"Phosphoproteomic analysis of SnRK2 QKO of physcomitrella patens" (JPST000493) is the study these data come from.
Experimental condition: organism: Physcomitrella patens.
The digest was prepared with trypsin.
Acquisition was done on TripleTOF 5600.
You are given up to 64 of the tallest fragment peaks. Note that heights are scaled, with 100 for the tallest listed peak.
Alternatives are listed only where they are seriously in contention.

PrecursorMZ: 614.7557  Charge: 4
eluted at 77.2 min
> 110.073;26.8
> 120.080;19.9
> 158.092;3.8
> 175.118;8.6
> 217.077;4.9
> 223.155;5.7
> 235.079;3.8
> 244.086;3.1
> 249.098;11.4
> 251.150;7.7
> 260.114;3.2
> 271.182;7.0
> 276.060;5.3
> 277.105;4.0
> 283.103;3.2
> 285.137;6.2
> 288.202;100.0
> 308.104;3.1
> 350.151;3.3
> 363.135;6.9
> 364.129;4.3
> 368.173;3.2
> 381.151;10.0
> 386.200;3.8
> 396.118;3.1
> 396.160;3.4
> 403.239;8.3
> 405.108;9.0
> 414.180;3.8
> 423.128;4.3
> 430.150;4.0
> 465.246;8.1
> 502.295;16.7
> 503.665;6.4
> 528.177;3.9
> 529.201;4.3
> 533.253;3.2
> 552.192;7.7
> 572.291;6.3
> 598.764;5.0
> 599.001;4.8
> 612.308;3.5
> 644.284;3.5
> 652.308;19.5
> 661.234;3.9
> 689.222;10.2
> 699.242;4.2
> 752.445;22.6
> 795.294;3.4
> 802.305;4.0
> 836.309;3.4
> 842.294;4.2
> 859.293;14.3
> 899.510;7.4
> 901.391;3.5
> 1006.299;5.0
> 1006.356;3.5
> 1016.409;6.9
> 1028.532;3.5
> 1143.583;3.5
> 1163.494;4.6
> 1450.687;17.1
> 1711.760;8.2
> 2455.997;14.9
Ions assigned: [(175.118, "y1"), (288.202, "y2"), (502.295, "y4"), (752.445, "y6"), (899.510, "y7"), (1028.532, "y8"), (1143.583, "y9"), (572.291, "y9^2"), (652.308, "y10^2"), (1450.687, "y11"), (533.253, "y12^3"), (381.151, "b3"), (528.177, "b4"), (859.293, "b7"), (430.150, "b7^2"), (503.665, "b8^2"), (158.092, "y1-NH3"), (386.200, "y3-NH3"), (363.135, "b3-H2O"), (364.129, "b3-NH3"), (795.294, "b7-CH4SO"), (2455.997, "precursor"), (223.155, "internal-HL-CO"), (251.150, "internal-HL"), (308.104, "internal-FC(+57.02)"), (405.108, "internal-C(+57.02)DE"), (414.180, "internal-EFH"), (465.246, "internal-HLVD"), (529.201, "internal-DEFH"), (110.073, "imm(H)"), (120.080, "imm(F)")]
Likeliest peptide: NEHM(+15.99)SEDM(+15.99)FC(+57.02)DEFHLVDLR, 99%
Mass error: +2.4 ppm; Share of listed intensity explained: 69%; Bonds covered: 12 of 18